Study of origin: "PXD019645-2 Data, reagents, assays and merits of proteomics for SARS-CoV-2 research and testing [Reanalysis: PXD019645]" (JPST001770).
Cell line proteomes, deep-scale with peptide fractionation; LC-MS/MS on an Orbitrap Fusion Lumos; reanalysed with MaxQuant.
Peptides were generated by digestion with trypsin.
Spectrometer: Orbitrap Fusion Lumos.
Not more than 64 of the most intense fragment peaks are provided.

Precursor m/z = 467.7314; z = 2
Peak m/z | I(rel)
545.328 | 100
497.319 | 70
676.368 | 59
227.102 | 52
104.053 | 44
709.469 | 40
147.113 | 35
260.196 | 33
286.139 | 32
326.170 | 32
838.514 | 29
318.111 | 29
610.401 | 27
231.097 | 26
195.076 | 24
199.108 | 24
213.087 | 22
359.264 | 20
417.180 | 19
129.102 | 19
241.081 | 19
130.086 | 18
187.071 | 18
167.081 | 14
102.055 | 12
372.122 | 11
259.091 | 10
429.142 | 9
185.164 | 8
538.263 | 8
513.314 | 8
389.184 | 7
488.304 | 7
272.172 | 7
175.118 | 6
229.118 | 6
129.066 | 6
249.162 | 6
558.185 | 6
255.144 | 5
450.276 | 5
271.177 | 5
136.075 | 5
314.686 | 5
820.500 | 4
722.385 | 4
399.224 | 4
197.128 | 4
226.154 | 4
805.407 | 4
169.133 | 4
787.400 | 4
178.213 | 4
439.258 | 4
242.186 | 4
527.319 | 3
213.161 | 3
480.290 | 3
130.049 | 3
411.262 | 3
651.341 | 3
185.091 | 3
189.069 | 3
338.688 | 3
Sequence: EEMGEVLK
Est. probability: 50%
Alternatives: EEMGEVIK (50%)
Leucine and isoleucine cannot be told apart here.
Marked peaks (top candidate):
mz,ion
147.113,y1
260.196,y2
359.264,y3
488.304,y4
545.328,y5
676.368,y6
338.688,y6++
805.407,y7
259.091,b2
129.102,y1-H2O
130.086,y1-NH3
242.186,y2-H2O
527.319,y5-H2O
787.400,y7-H2O
241.081,b2-H2O
372.122,b3-H2O
429.142,b4-H2O
558.185,b5-H2O
102.055,a1
231.097,a2
185.164,VL-CO internal
187.071,GE internal
189.069,MG internal
213.161,VL internal
229.118,EV internal
286.139,GEV internal
318.111,EMG internal
399.224,GEVL internal
417.180,MGEV internal
104.053,immonium M